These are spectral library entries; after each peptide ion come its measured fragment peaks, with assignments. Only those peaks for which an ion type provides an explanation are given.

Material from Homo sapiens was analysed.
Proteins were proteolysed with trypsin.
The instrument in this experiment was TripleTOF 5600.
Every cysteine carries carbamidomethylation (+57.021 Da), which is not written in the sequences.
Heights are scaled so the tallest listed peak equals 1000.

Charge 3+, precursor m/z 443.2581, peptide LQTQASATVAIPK
86.0983	192 = immonium L/I
225.1256	105 = b2-NH3
226.1540	143 = y2-H2O
242.1510	390 = b2
244.1663	1000 = y2
264.1843	107 = y5^2+
272.1631	117 = internal ATV
314.7047	201 = y6^2+
343.1994	242 = b3
357.2526	228 = y3
428.2901	630 = y4
437.2616	262 = parent-H2O^3+
527.3539	384 = y5
534.8125	147 = y11-H2O^2+
611.3247	168 = b6-H2O
628.4034	538 = y6
682.3386	130 = b7-H2O
699.4294	239 = y7
700.3636	109 = b7
768.4709	202 = y8-H2O
783.3884	192 = b8-H2O
801.4116	129 = b8
857.5057	112 = y9
Estimated confidence: 99%